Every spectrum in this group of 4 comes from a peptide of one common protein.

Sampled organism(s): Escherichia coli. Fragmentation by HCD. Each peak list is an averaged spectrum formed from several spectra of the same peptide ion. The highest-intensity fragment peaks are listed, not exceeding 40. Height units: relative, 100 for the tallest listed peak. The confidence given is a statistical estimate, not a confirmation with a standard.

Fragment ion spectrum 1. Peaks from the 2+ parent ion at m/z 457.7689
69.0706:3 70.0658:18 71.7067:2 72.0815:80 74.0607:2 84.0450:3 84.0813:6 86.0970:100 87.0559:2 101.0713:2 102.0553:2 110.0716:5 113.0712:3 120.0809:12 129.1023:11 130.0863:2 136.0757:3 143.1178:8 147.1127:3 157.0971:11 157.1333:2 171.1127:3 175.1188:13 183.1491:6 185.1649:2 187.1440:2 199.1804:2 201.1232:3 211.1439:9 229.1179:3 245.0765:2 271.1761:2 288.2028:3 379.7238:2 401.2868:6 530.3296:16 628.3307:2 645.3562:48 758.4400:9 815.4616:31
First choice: VGIN(deam)ELLR (0.99)
Ions assigned: 86.0970 is L/I immonium; 72.0815 is V immonium; 645.3562 is y(5); 815.4616 is y(7); 530.3296 is y(4); 175.1188 is y(1); 157.0971 is b(2); 129.1023 is a(2); 758.4400 is y(6); 143.1178 is internal-GI-CO; 401.2868 is y(3); 288.2028 is y(2); 229.1179 is internal-IN(deam); 201.1232 is internal-IN(deam)-CO; 84.0450 is E-H2O immonium; 171.1127 is internal-GI; 271.1761 is y(2)-NH3; 628.3307 is y(5)-NH3; 102.0553 is E immonium; 245.0765 is internal-N(deam)E; 379.7238 is y(6)²⁺

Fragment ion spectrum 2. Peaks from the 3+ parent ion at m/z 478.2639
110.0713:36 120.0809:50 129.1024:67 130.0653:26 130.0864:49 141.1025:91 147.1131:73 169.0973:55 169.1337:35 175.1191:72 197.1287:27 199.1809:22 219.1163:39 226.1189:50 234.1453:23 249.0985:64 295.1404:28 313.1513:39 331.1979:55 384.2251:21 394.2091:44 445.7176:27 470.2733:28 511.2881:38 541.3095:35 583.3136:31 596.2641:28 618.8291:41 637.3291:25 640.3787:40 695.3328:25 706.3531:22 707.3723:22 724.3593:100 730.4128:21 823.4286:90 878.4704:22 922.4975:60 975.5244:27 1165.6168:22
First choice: VPAGSVVVSGNLPSK + a sodium ion in place of a proton (+21.982 Da) (site open) (0.99)
Ions assigned: 724.3593 is y(7); 823.4286 is y(8); 922.4975 is y(9); 169.0973 is y(1); 226.1189 is internal-PAG; 394.2091 is b(5)-H2O; 618.8291 is y(13)²⁺; 313.1513 is internal-PAGS; 511.2881 is b(6); 169.1337 is a(2); 583.3136 is y(12)²⁺; 197.1287 is b(2); 637.3291 is y(6); 1165.6168 is y(12); 706.3531 is y(7)-H2O

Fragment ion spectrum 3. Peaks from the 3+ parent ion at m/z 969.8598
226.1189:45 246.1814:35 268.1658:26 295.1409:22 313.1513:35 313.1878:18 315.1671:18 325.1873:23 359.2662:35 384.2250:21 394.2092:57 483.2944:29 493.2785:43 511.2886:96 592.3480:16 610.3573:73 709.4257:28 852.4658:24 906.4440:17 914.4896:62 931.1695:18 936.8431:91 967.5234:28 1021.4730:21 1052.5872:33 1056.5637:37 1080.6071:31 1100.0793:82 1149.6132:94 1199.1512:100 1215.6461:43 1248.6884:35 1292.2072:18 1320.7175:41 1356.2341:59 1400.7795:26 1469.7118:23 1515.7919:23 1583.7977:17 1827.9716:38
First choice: VPAGSVVVSGNLPSKDGKYSLYC(cam)AVIVK (0.99)
Ions assigned: 1199.1512 is y(22)²⁺; 511.2886 is b(6); 1149.6132 is y(21)²⁺; 936.8431 is y(27)³⁺; 1100.0793 is y(20)²⁺; 610.3573 is b(7); 914.4896 is y(16)²⁺; 1356.2341 is y(26)²⁺; 394.2092 is b(5)-H2O; 226.1189 is internal-PAG; 493.2785 is b(6)-H2O; 1215.6461 is y(10); 1320.7175 is y(25)²⁺; 1827.9716 is y(16); 1056.5637 is y(19)²⁺; 313.1513 is internal-PAGS; 1248.6884 is y(23)²⁺; 246.1814 is y(2); 359.2662 is y(3); 1052.5872 is y(9); 1080.6071 is b(12); 483.2944 is a(6); 709.4257 is b(8); 967.5234 is b(11); 268.1658 is b(3); 852.4658 is y(7); 325.1873 is b(4); 1515.7919 is y(13); 1292.2072 is y(24)²⁺; 313.1878 is internal-PSK; 315.1671 is internal-AGSV; 592.3480 is b(7)-H2O

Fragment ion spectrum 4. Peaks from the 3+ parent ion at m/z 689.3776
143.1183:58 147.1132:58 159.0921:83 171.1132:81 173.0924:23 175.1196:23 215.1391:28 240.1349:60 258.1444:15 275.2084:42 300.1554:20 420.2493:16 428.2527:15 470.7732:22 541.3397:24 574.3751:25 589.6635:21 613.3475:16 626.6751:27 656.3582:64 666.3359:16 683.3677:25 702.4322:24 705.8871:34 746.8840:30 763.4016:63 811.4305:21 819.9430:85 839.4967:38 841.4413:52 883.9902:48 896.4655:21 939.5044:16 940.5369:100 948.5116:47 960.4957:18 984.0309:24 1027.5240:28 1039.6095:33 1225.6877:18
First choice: VAEKIDGQWVTHQWLKK (0.99)
Ions assigned: 940.5369 is y(7); 819.9430 is y(13)²⁺; 159.0921 is W immonium; 171.1132 is b(2); 656.3582 is b(6); 763.4016 is y(12)²⁺; 240.1349 is internal-EK-H2O; 147.1132 is y(1); 143.1183 is a(2); 841.4413 is b(8); 883.9902 is y(14)²⁺; 948.5116 is y(15)²⁺; 275.2084 is y(2); 839.4967 is y(6); 705.8871 is y(11)²⁺; 1039.6095 is y(8); 746.8840 is b(13)²⁺; 1027.5240 is b(9); 574.3751 is y(4); 702.4322 is y(5); 984.0309 is y(16)²⁺; 541.3397 is b(5); 470.7732 is y(7)²⁺; 896.4655 is b(15)²⁺; 811.4305 is y(13)-NH3²⁺; 589.6635 is y(14)³⁺; 300.1554 is b(3); 1225.6877 is y(9); 420.2493 is y(6)²⁺; 613.3475 is y(9)²⁺; 939.5044 is y(15)-H2O²⁺; 258.1444 is internal-EK; 428.2527 is b(4)

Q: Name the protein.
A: 2,3,4,5-tetrahydropyridine-2,6-dicarboxylate N-succinyltransferase (dapD, P0A9D8).

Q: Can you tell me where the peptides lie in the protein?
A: VAEKIDGQWVTHQWLKK (45-61), VPAGSVVVSGNLPSK (227-241), VPAGSVVVSGNLPSKDGKYSLYCAVIVK (227-254), VGINELLR (264-271).

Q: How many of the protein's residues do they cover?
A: The peptides include 53 of the 274 residues of the protein (19%).